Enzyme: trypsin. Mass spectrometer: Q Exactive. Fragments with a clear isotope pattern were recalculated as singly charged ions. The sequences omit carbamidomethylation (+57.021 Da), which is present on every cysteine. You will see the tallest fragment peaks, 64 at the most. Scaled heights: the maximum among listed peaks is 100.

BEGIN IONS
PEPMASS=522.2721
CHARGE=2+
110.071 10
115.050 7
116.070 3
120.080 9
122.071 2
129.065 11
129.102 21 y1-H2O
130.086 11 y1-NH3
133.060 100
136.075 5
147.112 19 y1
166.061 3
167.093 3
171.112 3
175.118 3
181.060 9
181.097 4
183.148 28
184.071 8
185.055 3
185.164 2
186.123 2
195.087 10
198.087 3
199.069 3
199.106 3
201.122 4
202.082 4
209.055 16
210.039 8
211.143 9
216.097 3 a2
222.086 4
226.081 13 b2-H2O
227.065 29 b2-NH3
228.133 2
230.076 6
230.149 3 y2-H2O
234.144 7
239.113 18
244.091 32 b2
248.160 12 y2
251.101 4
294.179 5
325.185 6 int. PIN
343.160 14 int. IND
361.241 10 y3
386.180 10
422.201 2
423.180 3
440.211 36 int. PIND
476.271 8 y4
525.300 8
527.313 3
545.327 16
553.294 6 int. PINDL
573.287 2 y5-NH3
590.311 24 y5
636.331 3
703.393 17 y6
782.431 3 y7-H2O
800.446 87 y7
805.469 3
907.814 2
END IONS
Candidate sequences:
1) DQPINDLTK 0.99
Modified residues: none
Formula: C44H74N12O17
Intensity explained: 49%
Bonds covered: 7 of 8
Measured neutral mass: 1042.530 Da
Order taken from the database: D1-Q2